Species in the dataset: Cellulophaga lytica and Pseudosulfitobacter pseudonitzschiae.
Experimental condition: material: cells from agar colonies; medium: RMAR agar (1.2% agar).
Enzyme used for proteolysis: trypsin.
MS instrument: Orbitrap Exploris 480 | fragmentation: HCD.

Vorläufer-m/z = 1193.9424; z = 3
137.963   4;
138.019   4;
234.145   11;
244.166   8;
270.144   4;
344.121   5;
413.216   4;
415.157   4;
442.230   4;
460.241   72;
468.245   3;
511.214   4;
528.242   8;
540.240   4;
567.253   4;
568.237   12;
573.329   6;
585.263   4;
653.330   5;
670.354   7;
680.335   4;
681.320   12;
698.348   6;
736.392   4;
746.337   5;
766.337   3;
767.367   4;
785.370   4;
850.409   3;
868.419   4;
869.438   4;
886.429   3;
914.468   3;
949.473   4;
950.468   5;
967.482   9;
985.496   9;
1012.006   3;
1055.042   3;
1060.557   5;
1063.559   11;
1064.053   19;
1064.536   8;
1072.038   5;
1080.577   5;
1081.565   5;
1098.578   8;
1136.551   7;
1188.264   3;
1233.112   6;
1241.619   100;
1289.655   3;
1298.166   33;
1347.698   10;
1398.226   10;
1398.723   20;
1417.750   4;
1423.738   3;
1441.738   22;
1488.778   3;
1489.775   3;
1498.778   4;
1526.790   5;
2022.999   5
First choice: LAGGNDGLSTVIPIEQYDTYANARPNIYIPESK (90%)
Modified residues: none; Chemical formula: C159H247N41O53; Monoisotopic mass: 3578.7893 Da; Intensity explained: 80%; Backbone bonds with an ion: 15 of 32; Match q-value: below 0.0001; From protein: Secretion system C-terminal sorting domain-containing protein (Celly_1734, F0RBD6); Location: 74-106; Taxon: Cellulophaga lytica; Observed mass: 3578.805 Da; Stretches of unproven order: L1-N5, P13-I14, Q16-R24, P25-I27, P30-E31, S32-K33
Fragment annotation: 234.145: y2, 344.121: int(GGND), 413.216: b5, 442.230: y4-H2O, 460.241: y4, 468.245: int(PIEQ), 511.214: b6-NH3, 528.242: b6, 567.253: b7-H2O, 568.237: b7-NH3, 573.329: y5, 585.263: b7, 670.354: a8, 680.335: b8-H2O, 681.320: b8-NH3, 698.348: b8, 736.392: y6, 746.337: int(PIEQYD), 767.367: b9-H2O, 785.370: b9, 868.419: b10-H2O, 886.429: b10, 967.482: b11-H2O, 985.496: b11, 1060.557: y9, 1072.038: y18++, 1080.577: b12-H2O, 1081.565: b12-NH3, 1098.578: b12, 1136.551: y19++, 1188.264: prec-NH3+++, 1233.112: y21-NH3++, 1241.619: y21++, 1289.655: y22-NH3++, 1298.166: y22++, 1347.698: y23++, 1398.226: y24++, 1398.723: y24++ iso1, 1441.738: y25++, 1489.775: y26-NH3++, 1526.790: y27++